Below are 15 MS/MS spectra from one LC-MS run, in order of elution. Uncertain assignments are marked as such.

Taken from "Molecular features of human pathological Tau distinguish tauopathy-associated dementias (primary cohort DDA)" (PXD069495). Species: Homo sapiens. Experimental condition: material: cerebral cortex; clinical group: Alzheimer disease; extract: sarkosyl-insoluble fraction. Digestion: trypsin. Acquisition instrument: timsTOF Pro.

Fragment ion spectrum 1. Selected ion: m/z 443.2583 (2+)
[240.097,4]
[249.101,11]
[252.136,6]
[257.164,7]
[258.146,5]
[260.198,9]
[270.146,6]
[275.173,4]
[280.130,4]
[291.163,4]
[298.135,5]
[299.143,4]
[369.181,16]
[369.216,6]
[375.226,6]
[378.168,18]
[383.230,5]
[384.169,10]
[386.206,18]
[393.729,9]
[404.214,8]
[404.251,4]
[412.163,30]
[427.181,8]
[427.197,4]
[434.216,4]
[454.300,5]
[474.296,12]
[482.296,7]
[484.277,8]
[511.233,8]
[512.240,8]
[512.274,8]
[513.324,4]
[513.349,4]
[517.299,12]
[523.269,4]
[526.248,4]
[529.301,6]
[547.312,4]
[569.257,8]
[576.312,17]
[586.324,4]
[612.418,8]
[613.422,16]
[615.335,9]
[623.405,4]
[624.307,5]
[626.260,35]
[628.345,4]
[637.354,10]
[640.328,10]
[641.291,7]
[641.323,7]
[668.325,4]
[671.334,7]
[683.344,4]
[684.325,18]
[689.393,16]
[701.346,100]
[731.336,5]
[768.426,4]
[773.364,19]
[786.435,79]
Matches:
#1 VISS(-h2o)IEQK, probability 0.75
#2 VIS(-h2o)SIEQK, probability 0.10
The peaks do not settle the modification site.
Observed mass: 884.502 Da
Identified fragments (first sequence):
- internal ISS(-h2o)-H2O, 252.136
- y2-H2O, 257.164
- y2-NH3, 258.146
- internal ISS(-h2o), 270.146
- y2, 275.173
- b4, 369.216
- internal ISS(-h2o)I, 383.230
- y3-H2O, 386.206
- y7(2+), 393.729
- y3, 404.214
- b5, 482.296
- y4, 517.299
- y5, 586.324
- y7-H2O, 768.426
- y7, 786.435

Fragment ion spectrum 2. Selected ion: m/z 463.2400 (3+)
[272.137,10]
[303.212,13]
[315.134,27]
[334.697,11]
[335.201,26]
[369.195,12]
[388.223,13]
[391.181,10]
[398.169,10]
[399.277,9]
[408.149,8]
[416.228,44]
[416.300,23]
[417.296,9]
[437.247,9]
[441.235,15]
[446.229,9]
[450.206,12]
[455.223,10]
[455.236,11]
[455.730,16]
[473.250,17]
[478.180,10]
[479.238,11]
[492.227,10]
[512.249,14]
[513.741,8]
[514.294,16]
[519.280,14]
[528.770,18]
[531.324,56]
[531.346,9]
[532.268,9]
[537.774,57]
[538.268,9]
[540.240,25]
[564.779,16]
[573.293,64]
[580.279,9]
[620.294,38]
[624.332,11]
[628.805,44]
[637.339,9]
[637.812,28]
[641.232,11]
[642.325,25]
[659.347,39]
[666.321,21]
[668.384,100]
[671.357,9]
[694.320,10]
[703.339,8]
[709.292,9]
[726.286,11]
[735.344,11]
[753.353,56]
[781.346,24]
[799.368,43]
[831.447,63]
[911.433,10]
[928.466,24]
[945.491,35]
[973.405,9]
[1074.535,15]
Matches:
#1 LEAENYHDIKR, probability 0.99
Modifications: none
Theoretical neutral mass: 1386.6892 Da
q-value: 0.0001
Observed mass: 1386.698 Da
Identified fragments:
- y2, 303.212
- y5(2+), 334.697
- y3-NH3, 399.277
- y6(2+), 416.228
- y3, 416.300
- y7(2+), 473.250
- y4-NH3, 514.294
- y8-H2O(2+), 528.770
- y4, 531.324
- y8(2+), 537.774
- y9-NH3(2+), 564.779
- y9(2+), 573.293
- y10-H2O(2+), 628.805
- y10(2+), 637.812
- y5, 668.384
- y6, 831.447
- y7-NH3, 928.466
- y7, 945.491
- y8, 1074.535

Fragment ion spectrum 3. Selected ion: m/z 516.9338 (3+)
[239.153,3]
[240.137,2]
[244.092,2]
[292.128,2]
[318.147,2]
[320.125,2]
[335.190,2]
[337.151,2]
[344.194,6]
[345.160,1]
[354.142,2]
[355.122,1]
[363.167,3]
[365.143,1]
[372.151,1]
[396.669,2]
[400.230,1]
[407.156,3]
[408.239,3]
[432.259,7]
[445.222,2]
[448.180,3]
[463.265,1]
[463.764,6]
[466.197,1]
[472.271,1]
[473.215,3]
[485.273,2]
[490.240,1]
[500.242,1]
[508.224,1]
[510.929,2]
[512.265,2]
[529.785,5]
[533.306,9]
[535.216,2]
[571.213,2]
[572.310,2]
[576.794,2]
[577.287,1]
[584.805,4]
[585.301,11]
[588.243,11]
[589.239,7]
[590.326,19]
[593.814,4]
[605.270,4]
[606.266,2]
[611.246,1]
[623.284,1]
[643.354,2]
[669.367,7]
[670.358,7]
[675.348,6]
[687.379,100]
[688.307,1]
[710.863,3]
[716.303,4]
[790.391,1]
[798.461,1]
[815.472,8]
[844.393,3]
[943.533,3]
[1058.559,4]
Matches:
#1 QAYQDQKPGTSGLR, probability 0.99
Modifications: none
Theoretical neutral mass: 1547.7692 Da
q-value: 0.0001
Observed mass: 1547.780 Da
Identified fragments:
- internal QD, 244.092
- internal YQ, 292.128
- y7-H2O(2+), 335.190
- y7(2+), 344.194
- b3-H2O, 345.160
- b3, 363.167
- internal QDQ, 372.151
- internal YQD, 407.156
- y8(2+), 408.239
- y4, 432.259
- y9-H2O(2+), 463.265
- y9(2+), 472.271
- b4-H2O, 473.215
- prec-H2O(3+), 510.929
- y10(2+), 529.785
- y5, 533.306
- internal YQDQ, 535.216
- y6-H2O, 572.310
- y11-H2O(2+), 584.805
- y11-NH3(2+), 585.301
- b5-H2O, 588.243
- y6, 590.326
- y11(2+), 593.814
- y7-H2O, 669.367
- y7-NH3, 670.358
- y12(2+), 675.348
- y7, 687.379
- y13(2+), 710.863
- b6-H2O, 716.303
- y8, 815.472
- b7-H2O, 844.393
- y9, 943.533
- y10, 1058.559

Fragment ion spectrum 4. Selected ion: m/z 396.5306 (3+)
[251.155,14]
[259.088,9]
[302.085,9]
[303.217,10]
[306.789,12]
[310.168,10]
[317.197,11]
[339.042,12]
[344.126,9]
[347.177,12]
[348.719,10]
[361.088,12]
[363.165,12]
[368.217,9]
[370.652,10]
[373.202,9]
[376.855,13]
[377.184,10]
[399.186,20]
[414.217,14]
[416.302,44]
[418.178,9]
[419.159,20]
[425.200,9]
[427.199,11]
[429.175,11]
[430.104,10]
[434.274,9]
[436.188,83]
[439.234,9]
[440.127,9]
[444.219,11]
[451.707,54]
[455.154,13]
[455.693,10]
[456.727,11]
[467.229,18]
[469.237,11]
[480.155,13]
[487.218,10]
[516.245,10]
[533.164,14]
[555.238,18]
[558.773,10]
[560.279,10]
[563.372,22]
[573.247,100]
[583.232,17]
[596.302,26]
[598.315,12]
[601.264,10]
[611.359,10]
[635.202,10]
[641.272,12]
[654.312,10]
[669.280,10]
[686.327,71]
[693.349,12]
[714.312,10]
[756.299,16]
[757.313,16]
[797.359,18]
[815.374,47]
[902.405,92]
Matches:
#1 ATLSELHC(pam)DK, probability 0.99
Modifications: propionamide on C8
Theoretical neutral mass: 1186.5652 Da
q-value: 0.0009
Observed mass: 1186.570 Da
Identified fragments:
- y6-H2O(2+), 399.186
- y3-H2O, 418.178
- y3-NH3, 419.159
- internal LHC(pam), 425.200
- y3, 436.188
- y7(2+), 451.707
- internal SELH, 467.229
- y4-H2O, 555.238
- y9(2+), 558.773
- y4, 573.247
- y5, 686.327
- y6-H2O, 797.359
- y6, 815.374
- y7, 902.405

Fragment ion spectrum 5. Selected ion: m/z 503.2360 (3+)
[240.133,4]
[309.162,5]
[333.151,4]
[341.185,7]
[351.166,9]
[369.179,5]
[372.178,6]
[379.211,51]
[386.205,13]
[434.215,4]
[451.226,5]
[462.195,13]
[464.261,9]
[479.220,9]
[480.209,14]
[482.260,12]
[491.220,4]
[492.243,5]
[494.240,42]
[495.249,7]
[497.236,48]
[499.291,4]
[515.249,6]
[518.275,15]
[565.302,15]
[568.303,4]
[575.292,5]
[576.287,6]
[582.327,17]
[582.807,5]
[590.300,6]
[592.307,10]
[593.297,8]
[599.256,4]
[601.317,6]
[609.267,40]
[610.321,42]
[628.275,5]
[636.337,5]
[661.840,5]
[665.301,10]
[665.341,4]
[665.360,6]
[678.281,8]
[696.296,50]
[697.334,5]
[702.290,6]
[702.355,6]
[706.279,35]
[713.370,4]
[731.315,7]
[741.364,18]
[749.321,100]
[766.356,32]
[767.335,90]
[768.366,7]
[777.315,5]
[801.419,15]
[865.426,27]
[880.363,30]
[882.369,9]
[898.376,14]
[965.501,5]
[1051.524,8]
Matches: none found
Observed mass: 1506.686 Da

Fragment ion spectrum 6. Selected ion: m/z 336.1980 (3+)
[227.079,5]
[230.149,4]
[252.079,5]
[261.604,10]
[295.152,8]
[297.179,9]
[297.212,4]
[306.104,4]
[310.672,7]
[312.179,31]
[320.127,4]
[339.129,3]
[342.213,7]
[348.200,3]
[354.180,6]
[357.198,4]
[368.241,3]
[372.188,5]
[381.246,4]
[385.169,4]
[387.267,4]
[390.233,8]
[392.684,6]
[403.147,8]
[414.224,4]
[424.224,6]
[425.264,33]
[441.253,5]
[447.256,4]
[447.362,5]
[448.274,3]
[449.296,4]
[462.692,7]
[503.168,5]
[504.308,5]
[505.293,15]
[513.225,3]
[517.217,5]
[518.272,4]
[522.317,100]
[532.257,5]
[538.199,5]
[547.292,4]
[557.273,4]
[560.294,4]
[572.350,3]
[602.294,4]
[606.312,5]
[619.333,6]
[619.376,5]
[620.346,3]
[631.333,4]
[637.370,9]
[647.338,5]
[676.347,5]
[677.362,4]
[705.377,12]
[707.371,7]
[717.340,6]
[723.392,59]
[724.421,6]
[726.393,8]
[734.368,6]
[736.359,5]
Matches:
#1 IGISNPLHR, probability 0.99
Modifications: none
Theoretical neutral mass: 1005.5720 Da
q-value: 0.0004
Observed mass: 1005.572 Da
Identified fragments:
- y2-NH3, 295.152
- y2, 312.179
- internal GISN, 372.188
- y3, 425.264
- y8(2+), 447.256
- y4-H2O, 504.308
- y4-NH3, 505.293
- y4, 522.317
- y5-NH3, 619.333
- y6-H2O, 705.377
- y6, 723.392

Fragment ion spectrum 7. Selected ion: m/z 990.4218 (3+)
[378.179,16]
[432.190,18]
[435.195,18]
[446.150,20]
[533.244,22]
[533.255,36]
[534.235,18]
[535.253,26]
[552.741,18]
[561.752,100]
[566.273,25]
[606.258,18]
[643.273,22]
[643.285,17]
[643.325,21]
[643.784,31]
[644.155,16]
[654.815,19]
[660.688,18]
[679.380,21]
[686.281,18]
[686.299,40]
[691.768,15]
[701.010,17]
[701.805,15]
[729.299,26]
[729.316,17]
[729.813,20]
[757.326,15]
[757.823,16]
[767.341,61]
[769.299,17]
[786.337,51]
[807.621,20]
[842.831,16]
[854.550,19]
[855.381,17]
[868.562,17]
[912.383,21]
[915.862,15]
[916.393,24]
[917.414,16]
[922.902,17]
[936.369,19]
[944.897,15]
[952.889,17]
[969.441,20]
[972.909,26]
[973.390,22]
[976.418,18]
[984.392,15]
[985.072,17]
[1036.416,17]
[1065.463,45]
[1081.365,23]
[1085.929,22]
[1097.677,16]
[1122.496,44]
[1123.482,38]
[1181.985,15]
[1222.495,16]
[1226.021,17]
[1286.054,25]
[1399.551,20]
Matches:
#1 SGNFGGSRNM(ox)GGPYGGGN(deam)YGPGGSGGSGGYGGR, probability 0.55
#2 SGN(deam)FGGSRNM(ox)GGPYGGGNYGPGGSGGSGGYGGR, probability 0.10
#3 SGNFGGSRN(deam)M(ox)GGPYGGGNYGPGGSGGSGGYGGR, probability 0.10
The peaks do not settle the modification site.
Observed mass: 2968.244 Da
Identified fragments (first sequence):
- internal PYGGG, 432.190
- y4-NH3, 435.195
- y13(2+), 533.244
- y14-H2O(2+), 552.741
- y14(2+), 561.752
- y6, 566.273
- y15(2+), 643.285
- y17(2+), 729.299
- y18(2+), 757.823
- y9, 767.341
- y19(2+), 786.337
- b18(2+), 842.831
- b19-NH3(2+), 915.862
- y21(2+), 916.393
- y22-NH3(2+), 936.369
- y22(2+), 944.897
- b20(2+), 952.889
- y23(2+), 973.390
- prec-H2O(3+), 984.392
- y13, 1065.463
- y14, 1122.496
- y26(2+), 1181.985
- b28-NH3(2+), 1222.495

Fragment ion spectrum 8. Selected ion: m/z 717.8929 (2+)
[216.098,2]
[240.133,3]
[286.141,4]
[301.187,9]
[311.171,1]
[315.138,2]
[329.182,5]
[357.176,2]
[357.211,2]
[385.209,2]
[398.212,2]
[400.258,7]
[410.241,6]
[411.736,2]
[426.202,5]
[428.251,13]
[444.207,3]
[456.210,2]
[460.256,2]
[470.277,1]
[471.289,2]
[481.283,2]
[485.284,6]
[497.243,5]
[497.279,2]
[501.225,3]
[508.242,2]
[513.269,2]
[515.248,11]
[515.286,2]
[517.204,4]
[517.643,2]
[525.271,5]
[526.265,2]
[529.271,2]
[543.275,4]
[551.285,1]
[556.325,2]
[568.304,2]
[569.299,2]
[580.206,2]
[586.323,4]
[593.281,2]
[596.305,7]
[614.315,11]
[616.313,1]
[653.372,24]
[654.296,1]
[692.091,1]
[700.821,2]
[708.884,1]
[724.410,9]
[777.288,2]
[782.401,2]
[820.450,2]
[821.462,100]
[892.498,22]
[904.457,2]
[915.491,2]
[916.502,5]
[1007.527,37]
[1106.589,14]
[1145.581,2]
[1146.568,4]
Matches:
#1 SAGLVDAPAPAPAAAR, probability 0.99
Modifications: none
Theoretical neutral mass: 1433.7627 Da
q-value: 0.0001
Observed mass: 1433.771 Da
Identified fragments:
- b3, 216.098
- internal APA, 240.133
- internal VDA, 286.141
- a4, 301.187
- b4-H2O, 311.171
- b4, 329.182
- internal GLVD, 385.209
- a5, 400.258
- b5-H2O, 410.241
- b5, 428.251
- y5, 485.284
- a6, 515.286
- b6-H2O, 525.271
- b6, 543.275
- y6, 556.325
- a7, 586.323
- b7-H2O, 596.305
- b7, 614.315
- y7, 653.372
- prec-H2O(2+), 708.884
- y8, 724.410
- b9, 782.401
- y9, 821.462
- y10, 892.498
- y11, 1007.527
- y12, 1106.589

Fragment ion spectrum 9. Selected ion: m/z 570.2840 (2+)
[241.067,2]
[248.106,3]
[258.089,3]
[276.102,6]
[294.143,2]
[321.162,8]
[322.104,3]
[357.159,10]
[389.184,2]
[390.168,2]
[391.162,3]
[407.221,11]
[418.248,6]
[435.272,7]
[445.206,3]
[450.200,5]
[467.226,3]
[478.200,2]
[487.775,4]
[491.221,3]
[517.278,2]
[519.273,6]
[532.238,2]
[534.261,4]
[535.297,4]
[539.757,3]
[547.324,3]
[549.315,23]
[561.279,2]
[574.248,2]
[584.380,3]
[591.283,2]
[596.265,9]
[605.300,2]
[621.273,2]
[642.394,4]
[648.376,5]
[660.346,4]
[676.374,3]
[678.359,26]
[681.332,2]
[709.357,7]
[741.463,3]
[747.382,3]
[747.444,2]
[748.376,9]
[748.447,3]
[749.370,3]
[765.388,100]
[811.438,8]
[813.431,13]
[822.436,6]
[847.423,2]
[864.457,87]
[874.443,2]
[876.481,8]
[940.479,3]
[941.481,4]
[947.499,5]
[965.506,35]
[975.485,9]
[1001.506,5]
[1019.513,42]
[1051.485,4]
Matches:
#1 C(pam)TVSENFLR, probability 0.99
Modifications: propionamide on C1
Theoretical neutral mass: 1138.5441 Da
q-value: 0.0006
Observed mass: 1138.553 Da
Identified fragments:
- a2, 248.106
- b2-H2O, 258.089
- b2, 276.102
- b3-H2O, 357.159
- internal ENF, 391.162
- y3-NH3, 418.248
- y3, 435.272
- y4, 549.315
- prec-H2O(2+), 561.279
- y5-H2O, 660.346
- y5, 678.359
- y6-H2O, 747.382
- y6, 765.388
- y7, 864.457
- y8-H2O, 947.499
- y8, 965.506

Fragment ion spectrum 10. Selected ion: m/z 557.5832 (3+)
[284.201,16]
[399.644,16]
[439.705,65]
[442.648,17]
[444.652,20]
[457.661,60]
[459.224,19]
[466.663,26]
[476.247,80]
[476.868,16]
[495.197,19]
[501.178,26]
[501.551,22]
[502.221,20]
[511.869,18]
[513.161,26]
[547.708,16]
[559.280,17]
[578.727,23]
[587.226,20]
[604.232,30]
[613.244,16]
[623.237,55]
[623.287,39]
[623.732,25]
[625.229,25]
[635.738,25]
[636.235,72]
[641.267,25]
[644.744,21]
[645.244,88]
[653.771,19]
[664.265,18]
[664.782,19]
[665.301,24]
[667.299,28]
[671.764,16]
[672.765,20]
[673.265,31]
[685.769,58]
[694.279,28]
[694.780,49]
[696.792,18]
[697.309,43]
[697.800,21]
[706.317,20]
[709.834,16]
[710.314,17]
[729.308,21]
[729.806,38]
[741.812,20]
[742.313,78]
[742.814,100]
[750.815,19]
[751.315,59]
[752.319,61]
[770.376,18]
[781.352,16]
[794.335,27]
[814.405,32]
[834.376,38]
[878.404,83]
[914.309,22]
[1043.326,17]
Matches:
#1 AVLVDLEPGTM(ox)DSVR, carrying an iron(III) ion in place of three protons (+52.911 Da) at an undetermined site, probability 0.90
Observed mass: 1669.728 Da
Identified fragments:
- b3, 284.201
- y8(2+), 439.705
- y4-NH3, 459.224
- y4, 476.247
- y10(2+), 587.226
- y5, 623.287
- y11-H2O(2+), 635.738
- y11-NH3(2+), 636.235
- y11(2+), 644.744
- y12-NH3(2+), 685.769
- y12(2+), 694.279
- y6-H2O, 706.317
- y13-H2O(2+), 741.812
- y13-NH3(2+), 742.313
- y13-NH3(2+) M+1, 742.814
- y13(2+), 750.815
- y7, 781.352
- y8-CH4SO, 814.405
- y8, 878.404
- y9-NH3, 1043.326

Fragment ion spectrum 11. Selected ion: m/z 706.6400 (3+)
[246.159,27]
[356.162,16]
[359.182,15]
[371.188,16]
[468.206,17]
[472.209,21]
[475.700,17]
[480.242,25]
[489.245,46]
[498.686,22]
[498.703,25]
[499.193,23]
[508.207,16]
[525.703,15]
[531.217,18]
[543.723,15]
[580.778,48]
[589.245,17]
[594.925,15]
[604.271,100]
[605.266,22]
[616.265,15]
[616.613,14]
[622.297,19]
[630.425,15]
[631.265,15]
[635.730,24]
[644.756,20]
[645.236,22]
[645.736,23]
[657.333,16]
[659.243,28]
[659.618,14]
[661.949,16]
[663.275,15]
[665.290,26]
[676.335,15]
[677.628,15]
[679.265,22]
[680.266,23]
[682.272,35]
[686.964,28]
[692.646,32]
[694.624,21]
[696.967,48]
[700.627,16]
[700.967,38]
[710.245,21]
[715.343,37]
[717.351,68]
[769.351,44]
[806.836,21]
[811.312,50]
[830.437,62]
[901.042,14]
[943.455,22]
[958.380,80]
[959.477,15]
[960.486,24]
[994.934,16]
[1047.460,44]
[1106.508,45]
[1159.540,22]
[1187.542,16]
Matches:
#1 RAEDGSVIDYELIDQDAR, carrying an iron(III) ion in place of three protons (+52.911 Da) at an undetermined site, probability 0.90
Observed mass: 2116.898 Da
Identified fragments:
- y2, 246.159
- y6(2+), 359.182
- b4, 472.209
- y8(2+), 480.242
- y4, 489.245
- b9(2+), 498.686
- y5, 604.271
- b6, 616.265
- b11-H2O(2+), 635.730
- y10(2+), 645.736
- prec-H2O(3+), 700.627
- prec-NH3(3+), 700.967
- b7, 715.343
- y6, 717.351
- b14-NH3(2+), 806.836
- y7, 830.437
- y8, 959.477

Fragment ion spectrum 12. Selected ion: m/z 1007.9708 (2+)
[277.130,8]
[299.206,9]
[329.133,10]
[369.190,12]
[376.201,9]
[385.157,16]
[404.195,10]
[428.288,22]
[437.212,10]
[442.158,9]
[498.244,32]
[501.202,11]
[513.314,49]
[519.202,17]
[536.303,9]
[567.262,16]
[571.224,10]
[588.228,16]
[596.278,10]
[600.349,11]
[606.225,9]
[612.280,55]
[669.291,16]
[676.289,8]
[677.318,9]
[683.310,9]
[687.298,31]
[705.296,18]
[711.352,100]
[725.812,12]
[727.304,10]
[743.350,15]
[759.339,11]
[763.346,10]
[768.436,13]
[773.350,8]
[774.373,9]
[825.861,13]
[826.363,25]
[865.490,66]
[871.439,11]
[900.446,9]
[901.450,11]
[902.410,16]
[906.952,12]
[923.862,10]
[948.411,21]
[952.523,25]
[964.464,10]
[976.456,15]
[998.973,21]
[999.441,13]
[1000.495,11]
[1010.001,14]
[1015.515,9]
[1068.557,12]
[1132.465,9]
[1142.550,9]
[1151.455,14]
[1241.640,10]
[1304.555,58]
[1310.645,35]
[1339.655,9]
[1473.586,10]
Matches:
#1 N(deam)STGGTSVGWDSPPASPLQR, probability 0.90
Modifications: deamidation on N1
Theoretical neutral mass: 2013.9392 Da
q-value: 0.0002
Observed mass: 2013.927 Da
Identified fragments:
- b6-H2O, 501.202
- y4, 513.314
- b6, 519.202
- b7-H2O, 588.228
- y5, 600.349
- b7, 606.225
- b8-H2O, 687.298
- b8, 705.296
- y7, 768.436
- y8, 865.490
- y18(2+), 906.952
- b10, 948.411
- y9, 952.523
- prec-H2O(2+), 998.973
- b12-H2O, 1132.465
- y12, 1310.645

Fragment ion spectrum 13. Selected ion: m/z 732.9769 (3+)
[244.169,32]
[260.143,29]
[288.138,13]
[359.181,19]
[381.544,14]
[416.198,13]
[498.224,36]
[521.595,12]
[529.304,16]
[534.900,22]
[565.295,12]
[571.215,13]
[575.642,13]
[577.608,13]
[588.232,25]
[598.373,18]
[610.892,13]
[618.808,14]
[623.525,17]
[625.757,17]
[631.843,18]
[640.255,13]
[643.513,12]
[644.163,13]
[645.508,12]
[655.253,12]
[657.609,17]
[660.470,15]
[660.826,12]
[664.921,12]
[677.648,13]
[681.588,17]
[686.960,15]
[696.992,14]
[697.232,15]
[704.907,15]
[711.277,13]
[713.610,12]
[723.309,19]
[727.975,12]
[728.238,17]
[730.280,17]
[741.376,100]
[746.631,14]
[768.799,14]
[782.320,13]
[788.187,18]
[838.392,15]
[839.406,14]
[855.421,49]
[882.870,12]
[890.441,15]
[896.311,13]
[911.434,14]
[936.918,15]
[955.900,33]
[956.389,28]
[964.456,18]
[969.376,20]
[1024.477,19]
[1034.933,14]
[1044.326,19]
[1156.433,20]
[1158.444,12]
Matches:
#1 C(pam)IAVGESDGSIWNPDGIDPK, carrying an iron(III) ion in place of three protons (+52.911 Da) at an undetermined site, probability 0.40
Observed mass: 2195.909 Da
Identified fragments:
- y2, 244.169
- a2, 260.143
- b2, 288.138
- b3, 359.181
- internal PDGID, 498.224
- y5, 529.304
- b6, 697.232
- y7, 741.376
- y8-NH3, 838.392
- y8, 855.421
- y9-NH3, 1024.477
- b11, 1156.433

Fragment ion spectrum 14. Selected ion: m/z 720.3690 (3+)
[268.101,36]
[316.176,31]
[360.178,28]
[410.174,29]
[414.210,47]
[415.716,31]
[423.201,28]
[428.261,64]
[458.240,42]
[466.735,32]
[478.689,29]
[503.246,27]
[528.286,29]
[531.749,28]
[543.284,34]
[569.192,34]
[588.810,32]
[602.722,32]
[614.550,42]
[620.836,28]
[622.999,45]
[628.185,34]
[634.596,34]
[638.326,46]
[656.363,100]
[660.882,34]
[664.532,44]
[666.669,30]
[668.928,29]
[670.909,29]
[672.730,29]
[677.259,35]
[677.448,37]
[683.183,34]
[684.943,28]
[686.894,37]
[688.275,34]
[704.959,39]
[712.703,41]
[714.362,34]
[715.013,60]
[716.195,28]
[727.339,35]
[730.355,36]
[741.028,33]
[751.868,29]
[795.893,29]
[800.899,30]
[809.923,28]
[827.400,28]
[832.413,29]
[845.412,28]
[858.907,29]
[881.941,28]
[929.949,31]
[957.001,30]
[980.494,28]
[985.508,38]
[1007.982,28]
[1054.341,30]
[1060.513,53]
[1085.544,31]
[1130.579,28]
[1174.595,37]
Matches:
#1 KAC(pam)ADATLSQITNNIDPVGR as its M+1 isotope, probability 0.80
Observed mass: 2158.085 Da (M+1 peak)
Identified fragments:
- b8-H2O(2+), 414.210
- y4, 428.261
- b9(2+), 466.735
- y5, 543.284
- y6, 656.363
- prec-NH3(3+), 714.362
- b14(2+), 751.868
- b8-H2O, 827.400
- b8, 845.412
- y9, 985.508
- b10, 1060.513

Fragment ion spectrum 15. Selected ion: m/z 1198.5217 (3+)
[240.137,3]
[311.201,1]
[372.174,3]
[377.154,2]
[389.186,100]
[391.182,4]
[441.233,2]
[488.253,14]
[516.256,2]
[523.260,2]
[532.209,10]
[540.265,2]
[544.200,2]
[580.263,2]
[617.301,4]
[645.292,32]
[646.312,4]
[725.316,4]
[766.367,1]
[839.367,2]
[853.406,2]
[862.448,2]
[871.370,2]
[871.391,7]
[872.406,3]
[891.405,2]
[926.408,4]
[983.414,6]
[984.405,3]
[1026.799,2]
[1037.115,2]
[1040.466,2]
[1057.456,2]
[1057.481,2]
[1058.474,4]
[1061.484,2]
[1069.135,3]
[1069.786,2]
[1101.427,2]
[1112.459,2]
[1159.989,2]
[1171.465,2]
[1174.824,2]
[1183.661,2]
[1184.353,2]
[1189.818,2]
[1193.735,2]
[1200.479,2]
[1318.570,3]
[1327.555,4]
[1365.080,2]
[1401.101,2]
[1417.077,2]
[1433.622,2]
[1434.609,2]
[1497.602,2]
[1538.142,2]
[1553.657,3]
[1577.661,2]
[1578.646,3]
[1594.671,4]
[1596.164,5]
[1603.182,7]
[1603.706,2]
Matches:
#1 C(pam)VEELPEWNFDGSSTLQSEGSNSDM(ox)YLVPAAM, probability 0.90
Modifications: propionamide on C1 and oxidation on M25
Theoretical neutral mass: 3592.5320 Da
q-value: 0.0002
Observed mass: 3592.543 Da
Identified fragments:
- internal EEL, 372.174
- y4, 389.186
- y5, 488.253
- internal M(ox)YLV, 523.260
- b4, 532.209
- a5, 617.301
- b5, 645.292
- b7, 871.391
- b8, 1057.456
- b10, 1318.570
- b11, 1433.622
- b13, 1577.661